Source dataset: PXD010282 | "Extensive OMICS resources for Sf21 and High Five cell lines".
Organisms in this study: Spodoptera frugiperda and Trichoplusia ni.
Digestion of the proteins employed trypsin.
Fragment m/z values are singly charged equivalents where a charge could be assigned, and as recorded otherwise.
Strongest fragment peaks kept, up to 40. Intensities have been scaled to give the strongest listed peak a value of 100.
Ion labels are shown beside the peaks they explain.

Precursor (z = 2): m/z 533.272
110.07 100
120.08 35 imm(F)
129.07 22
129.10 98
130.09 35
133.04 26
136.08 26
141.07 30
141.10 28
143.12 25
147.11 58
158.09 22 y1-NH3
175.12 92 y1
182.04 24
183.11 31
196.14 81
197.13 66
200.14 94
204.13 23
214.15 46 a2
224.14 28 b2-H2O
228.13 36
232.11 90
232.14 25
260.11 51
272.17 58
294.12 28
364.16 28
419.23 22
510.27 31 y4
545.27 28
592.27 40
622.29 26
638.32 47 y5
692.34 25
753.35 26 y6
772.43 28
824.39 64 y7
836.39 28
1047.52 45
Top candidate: QLADQTFSR
Assignment confidence: 99%
Modifications: none
Chemical formula: C45H72N14O16
Monoisotopic mass: 1064.5251 Da
Backbone bonds with an ion: 5 of 8
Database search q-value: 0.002